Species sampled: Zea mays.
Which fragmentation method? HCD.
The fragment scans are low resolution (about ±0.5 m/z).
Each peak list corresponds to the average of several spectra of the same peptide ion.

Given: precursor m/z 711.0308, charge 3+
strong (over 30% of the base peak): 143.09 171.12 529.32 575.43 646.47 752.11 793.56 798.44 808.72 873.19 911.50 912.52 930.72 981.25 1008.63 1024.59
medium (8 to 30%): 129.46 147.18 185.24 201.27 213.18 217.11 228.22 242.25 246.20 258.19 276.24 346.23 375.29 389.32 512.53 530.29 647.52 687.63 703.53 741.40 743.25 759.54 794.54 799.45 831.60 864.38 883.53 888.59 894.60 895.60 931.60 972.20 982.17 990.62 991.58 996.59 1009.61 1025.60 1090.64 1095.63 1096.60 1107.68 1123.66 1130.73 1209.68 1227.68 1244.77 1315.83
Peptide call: RGAEDPDGILVNTFASLEAR
How sure: high
Calculated mass: 2130.0705 Da; Share of listed intensity explained: 54%; Bond coverage: 13 of 19; Order not shown by the fragments: R1-A3, E4-D5, P6-D7, S16-L17, A19-R20
Labelled peaks:
  911.50 b9
  798.44 b8
  1008.63 y9
  143.09 b3++
  1024.59 b10
  646.47 y6
  529.32 b5
  793.56 y7
  575.43 y5
  912.52 b9 isotope
  1009.61 y9 isotope
  1107.68 y10
  894.60 y8
  799.45 b8 isotope
  1025.60 b10 isotope
  883.53 a9
  991.58 y9-NH3
  246.20 y2
  990.62 y9-H2O
  741.40 b7
  1123.66 b11
  647.52 y6 isotope
  794.54 y7 isotope
  228.22 y2-H2O
  530.29 b5 isotope
  1090.64 y10-NH3
  1315.83 y12-H2O
  895.60 y8 isotope
  375.29 y3